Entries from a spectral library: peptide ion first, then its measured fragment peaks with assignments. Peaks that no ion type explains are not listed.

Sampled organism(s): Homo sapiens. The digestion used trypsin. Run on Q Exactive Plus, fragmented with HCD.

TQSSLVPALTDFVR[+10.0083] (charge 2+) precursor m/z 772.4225
185.127 (40) y1
201.124 (21) int. SL
202.118 (20) a2
212.103 (20) b2-H2O
213.087 (11) b2-NH3
216.097 (17) int. QS
230.114 (228) b2
270.145 (60) int. SSL-H2O
282.182 (10) int. PAL
288.156 (31) int. SSL
299.136 (25) b3-H2O
317.146 (56) b3
383.229 (11) int. PALT
386.167 (57) b4-H2O
387.223 (21) int. SSLV
404.179 (30) b4
431.265 (79) y3
464.758 (11) y8(2+)
489.268 (25) a5
498.253 (14) int. PALTD
499.252 (78) b5-H2O
517.262 (33) b5
546.286 (11) y4
588.333 (12) a6
598.325 (27) b6-H2O
616.330 (13) b6
647.336 (19) y5
760.422 (12) y6
831.463 (24) y7
928.514 (999) y8
1027.584 (186) y9
1140.667 (67) y10
1227.698 (73) y11
1314.732 (249) y12
Match probability: 99%